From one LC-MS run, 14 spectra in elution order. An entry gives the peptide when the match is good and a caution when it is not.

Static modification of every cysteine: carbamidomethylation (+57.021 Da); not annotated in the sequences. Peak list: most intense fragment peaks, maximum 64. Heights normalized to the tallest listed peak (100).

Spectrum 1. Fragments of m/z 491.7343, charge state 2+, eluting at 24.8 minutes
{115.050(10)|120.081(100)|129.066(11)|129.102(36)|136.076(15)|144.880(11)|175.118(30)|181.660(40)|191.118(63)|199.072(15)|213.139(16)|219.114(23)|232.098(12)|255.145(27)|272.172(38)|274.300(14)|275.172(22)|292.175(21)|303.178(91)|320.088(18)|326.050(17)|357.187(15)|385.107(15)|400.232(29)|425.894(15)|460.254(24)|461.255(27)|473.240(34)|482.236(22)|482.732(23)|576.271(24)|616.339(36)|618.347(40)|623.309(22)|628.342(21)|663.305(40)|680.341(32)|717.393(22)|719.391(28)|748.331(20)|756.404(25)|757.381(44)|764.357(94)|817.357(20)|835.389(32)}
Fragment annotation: F immonium 120.081, y1 175.118, a2 191.118, b2 219.114, y2 303.178, precursor-H2O^2 482.732, y5 576.271, y6 663.305, y7 764.357, y8 835.389
Top candidate: FATSSADQR (prob. 0.95)

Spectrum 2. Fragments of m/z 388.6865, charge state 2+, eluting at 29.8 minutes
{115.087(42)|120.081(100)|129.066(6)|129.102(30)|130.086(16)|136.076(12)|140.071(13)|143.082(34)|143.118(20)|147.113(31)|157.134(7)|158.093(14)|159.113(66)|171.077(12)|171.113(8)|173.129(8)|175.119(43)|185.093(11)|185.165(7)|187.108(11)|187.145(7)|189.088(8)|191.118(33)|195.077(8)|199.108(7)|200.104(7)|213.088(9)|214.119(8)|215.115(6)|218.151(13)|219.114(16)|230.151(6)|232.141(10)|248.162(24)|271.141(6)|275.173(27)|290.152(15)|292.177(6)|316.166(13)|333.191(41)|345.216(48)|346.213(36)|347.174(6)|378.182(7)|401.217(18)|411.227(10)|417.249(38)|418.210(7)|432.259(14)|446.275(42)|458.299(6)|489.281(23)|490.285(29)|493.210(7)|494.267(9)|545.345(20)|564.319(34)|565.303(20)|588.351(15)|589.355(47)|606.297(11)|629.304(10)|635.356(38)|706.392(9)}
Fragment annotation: no ion series assigned
Top candidate: unknown

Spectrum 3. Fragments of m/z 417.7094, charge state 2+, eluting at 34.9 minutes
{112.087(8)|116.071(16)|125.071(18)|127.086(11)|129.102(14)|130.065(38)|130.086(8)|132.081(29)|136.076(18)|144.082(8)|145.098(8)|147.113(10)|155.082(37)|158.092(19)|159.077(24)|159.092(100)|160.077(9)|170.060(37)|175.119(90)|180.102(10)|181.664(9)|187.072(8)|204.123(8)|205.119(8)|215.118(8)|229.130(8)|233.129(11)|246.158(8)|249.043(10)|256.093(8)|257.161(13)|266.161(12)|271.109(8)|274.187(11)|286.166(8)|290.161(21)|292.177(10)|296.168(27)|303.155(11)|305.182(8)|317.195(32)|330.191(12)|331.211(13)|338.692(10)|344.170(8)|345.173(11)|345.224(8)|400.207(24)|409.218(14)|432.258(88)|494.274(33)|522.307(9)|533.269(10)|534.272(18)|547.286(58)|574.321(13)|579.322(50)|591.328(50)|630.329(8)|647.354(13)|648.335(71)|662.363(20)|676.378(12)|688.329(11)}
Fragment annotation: R-NH3 immonium 112.087, y1-NH3 158.092, W immonium 159.092, y1 175.119, y2-NH3 257.161, y2 274.187, y3 345.224, y4 432.258, y5 547.286, y6-H2O 630.329, y6 648.335
Top candidate: WTDSAVR (prob. 0.98)

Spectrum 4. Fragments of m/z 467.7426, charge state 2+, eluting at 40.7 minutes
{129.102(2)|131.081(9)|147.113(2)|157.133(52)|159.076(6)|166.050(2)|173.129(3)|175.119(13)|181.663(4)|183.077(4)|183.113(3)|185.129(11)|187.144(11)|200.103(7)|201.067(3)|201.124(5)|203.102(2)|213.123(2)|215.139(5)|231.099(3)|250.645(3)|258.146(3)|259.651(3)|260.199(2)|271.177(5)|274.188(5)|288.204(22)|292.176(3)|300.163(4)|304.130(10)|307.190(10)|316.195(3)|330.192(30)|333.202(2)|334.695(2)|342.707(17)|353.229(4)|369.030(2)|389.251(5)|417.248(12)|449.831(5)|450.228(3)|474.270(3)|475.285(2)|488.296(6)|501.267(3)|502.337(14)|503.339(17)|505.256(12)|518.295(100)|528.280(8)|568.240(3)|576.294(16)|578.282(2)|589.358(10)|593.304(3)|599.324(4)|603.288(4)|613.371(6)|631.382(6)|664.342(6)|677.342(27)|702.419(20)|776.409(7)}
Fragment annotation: a2 131.081, b2 159.076, y1 175.119, b3 258.146, y4 505.256, y5 576.294, y6 677.342, y7 776.409
Top candidate: SAVTAGLCR (prob. 0.80)

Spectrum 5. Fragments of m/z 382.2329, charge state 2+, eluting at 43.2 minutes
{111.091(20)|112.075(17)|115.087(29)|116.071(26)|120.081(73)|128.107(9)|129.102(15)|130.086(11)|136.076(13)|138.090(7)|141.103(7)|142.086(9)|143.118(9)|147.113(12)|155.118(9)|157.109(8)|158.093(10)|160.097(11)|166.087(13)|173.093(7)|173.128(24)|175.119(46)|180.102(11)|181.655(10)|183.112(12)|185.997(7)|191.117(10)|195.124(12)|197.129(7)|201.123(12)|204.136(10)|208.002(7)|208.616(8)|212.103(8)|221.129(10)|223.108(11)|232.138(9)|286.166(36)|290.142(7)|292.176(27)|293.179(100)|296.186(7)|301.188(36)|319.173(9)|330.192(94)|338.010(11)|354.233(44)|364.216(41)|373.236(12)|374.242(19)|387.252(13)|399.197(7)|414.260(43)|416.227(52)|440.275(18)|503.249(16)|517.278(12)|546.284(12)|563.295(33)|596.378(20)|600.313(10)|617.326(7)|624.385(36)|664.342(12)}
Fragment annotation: no ion series assigned
Top candidate: none found

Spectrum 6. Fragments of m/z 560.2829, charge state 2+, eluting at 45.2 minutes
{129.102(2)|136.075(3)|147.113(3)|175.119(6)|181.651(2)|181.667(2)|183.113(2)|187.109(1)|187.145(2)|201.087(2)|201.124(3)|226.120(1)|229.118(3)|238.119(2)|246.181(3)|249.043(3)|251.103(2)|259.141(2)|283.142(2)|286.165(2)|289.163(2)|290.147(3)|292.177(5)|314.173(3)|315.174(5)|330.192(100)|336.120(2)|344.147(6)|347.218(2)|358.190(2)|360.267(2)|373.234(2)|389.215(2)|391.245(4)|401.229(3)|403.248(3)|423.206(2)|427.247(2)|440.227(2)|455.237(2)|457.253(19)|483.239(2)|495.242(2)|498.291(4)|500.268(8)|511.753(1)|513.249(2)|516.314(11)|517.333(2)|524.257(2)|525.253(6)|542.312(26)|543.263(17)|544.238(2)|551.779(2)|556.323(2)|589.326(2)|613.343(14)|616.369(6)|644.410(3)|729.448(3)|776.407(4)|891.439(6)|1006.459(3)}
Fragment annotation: no ion series assigned
Top candidate: unidentified
Several fragments fit a peptide of similar m/z: LDDYGVPANR, charge 2, m/z 560.28; its peaks: y1 175.119, b2 229.118, y2 289.163, b3 344.147, y4 457.253, y5 556.323, y6 613.343, y7 776.407, y9 1006.459

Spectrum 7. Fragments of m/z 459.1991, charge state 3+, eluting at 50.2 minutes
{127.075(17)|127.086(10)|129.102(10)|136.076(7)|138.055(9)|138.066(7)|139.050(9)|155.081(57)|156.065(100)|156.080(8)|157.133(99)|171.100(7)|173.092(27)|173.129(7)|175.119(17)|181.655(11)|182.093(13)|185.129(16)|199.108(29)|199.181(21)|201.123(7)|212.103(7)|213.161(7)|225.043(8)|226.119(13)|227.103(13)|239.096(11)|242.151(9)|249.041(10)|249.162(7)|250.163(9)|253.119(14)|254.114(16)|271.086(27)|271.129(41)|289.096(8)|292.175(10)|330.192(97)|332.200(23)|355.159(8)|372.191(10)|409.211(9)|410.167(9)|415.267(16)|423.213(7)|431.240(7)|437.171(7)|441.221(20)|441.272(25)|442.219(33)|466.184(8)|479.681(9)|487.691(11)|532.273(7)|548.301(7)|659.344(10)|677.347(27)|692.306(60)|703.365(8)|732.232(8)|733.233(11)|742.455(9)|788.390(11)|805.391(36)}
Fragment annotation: no ion series assigned
Top candidate: unknown

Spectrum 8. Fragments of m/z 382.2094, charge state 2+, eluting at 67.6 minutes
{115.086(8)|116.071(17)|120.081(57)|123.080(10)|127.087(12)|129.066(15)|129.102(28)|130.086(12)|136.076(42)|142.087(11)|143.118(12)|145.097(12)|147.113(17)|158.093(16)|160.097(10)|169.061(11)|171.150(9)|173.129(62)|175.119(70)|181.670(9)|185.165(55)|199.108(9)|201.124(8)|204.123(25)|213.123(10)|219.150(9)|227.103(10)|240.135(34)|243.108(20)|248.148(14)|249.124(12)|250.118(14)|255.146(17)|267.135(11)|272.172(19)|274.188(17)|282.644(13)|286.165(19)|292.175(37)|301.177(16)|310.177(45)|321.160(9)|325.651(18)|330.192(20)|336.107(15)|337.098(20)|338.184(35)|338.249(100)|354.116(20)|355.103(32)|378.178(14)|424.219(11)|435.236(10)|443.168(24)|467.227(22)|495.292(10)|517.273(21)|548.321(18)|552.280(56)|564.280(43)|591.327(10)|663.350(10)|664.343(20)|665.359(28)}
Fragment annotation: b2 129.066, Y immonium 136.076, y1-NH3 158.093, y1 175.119, y2-NH3 321.160, y2 338.184, y3 435.236, y4 548.321
Top candidate: GASIPYR (prob. 0.80)

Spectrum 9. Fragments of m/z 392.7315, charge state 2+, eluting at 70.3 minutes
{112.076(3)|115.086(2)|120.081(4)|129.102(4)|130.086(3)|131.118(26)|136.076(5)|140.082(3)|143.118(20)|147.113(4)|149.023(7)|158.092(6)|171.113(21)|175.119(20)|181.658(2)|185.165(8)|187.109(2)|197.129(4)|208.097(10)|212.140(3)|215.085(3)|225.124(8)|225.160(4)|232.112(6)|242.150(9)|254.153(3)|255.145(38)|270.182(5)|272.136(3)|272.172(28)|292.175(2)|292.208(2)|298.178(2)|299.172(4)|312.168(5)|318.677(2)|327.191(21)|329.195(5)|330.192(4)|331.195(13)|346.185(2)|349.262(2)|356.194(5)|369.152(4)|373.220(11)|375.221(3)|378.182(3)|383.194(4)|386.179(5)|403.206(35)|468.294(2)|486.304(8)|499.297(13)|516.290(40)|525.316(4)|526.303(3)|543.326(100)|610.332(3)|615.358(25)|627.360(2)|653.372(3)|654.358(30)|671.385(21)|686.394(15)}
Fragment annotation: y1-H2O 129.102, y1-NH3 130.086, a2 143.118, y1 147.113, b2 171.113, b3 270.182, y7-H2O 653.372, y7-NH3 654.358, y7 671.385
Top candidate: LGVAPEAK (prob. 0.35)
Likely co-fragmented peptide: LQGLTPR, charge 2, m/z 392.74; its peaks: y1 175.119, b2 242.150, y2 272.172, b3 299.172, y3 373.220, y4 486.304, y5 543.326

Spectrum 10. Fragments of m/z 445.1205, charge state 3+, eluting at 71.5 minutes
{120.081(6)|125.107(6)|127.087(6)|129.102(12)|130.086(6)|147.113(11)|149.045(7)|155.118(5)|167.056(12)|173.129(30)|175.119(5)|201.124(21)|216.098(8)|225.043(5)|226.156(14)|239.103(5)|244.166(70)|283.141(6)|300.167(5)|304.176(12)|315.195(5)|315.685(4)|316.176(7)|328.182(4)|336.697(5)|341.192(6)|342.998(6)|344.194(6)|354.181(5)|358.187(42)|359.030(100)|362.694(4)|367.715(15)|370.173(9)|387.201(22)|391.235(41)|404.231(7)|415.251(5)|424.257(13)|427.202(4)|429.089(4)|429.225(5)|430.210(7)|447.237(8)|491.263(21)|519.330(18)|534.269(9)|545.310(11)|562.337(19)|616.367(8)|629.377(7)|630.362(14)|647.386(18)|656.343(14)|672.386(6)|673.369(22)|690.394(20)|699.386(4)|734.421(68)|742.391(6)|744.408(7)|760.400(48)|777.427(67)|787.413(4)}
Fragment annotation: no ion series assigned
Top candidate: unknown

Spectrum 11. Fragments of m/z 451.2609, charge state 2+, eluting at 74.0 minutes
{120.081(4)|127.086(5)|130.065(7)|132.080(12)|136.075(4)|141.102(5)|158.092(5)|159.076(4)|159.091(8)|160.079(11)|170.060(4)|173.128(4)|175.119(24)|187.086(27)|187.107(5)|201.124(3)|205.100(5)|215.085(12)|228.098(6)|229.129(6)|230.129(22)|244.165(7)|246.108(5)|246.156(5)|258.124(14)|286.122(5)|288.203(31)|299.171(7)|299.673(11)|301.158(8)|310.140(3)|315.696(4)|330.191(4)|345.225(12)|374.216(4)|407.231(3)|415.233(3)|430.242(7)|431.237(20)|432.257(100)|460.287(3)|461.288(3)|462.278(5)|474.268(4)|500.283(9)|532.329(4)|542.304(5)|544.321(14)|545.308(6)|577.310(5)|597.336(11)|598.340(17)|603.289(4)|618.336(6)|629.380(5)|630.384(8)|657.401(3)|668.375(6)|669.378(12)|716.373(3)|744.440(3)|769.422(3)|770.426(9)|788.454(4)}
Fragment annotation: y1-NH3 158.092, y1 175.119, b2 187.107, y2 288.203, y3 345.225, y4 474.268, y5 545.308
Top candidate: VSGIAEGLR (prob. 0.80)
Likely co-fragmented peptide: TGSLIGAAGR, charge 2, m/z 451.76; its peaks: b2 159.076, b3 246.108, y4 374.216, y5 431.237, y6 544.321, y7 657.401, y8 744.440

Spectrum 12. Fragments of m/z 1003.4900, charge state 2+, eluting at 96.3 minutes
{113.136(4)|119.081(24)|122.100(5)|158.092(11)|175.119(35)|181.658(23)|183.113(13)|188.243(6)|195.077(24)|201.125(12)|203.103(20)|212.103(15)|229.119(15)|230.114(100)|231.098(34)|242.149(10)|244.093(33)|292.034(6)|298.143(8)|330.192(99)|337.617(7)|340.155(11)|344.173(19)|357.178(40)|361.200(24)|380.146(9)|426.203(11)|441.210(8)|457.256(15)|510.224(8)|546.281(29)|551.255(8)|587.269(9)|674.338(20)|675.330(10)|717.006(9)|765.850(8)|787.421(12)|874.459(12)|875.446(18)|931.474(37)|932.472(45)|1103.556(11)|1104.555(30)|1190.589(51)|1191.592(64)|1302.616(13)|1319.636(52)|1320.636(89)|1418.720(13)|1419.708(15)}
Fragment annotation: no ion series assigned
Top candidate: unidentified
Several fragments fit a peptide of similar m/z: TQIDQVESTAGSLQGQWR, charge 2, m/z 1002.49; its peaks: y1 175.119, b2 230.114, y2 361.200, y4 546.281, y5 674.338, y6 787.421, y8 931.474, y10 1103.556, y11 1190.589, y12 1319.636

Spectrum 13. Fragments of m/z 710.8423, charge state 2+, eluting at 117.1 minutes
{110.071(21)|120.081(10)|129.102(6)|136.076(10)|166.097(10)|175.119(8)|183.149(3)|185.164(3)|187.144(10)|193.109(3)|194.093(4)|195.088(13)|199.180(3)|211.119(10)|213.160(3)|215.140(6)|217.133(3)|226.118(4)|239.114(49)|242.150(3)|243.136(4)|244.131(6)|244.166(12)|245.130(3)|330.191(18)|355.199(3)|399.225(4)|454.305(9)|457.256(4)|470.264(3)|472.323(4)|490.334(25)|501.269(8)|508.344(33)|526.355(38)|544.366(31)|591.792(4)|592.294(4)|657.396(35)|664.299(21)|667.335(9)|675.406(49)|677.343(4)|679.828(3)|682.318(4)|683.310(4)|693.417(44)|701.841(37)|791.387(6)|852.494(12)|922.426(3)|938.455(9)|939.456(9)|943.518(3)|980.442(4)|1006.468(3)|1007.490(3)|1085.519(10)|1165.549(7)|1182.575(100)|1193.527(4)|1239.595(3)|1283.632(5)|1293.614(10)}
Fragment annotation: no ion series assigned
Top candidate: unknown

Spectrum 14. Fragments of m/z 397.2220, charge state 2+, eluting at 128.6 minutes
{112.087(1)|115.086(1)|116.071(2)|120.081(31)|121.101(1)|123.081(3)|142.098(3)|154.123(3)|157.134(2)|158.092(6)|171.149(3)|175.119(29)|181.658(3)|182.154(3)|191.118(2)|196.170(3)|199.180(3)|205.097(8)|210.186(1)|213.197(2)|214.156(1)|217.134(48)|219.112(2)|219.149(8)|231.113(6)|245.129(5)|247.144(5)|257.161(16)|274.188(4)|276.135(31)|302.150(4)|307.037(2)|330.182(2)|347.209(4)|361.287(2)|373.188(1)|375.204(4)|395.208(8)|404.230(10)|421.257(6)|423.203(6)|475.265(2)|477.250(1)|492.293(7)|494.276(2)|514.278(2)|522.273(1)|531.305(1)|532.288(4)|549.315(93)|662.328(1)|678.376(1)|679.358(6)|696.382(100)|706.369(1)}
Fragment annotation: R-NH3 immonium 112.087, F immonium 120.081, y1-NH3 158.092, y1 175.119, a2 217.134, internal VF-CO 219.149, b2 245.129, internal VF 247.144, b3 302.150, b4 373.188, internal GAVF 375.204, y3-NH3 404.230, y3 421.257, y4-NH3 475.265, y4 492.293, y5-NH3 532.288, y5 549.315
Top candidate: MLGAVFR (prob. 0.45)

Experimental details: Source organism: Mycobacterium tuberculosis H37Rv. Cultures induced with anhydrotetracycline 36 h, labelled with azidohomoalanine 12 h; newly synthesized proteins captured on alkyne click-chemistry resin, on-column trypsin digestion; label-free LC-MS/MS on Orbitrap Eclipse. Proteolysis: trypsin. Mass spectrometer used: Orbitrap Eclipse.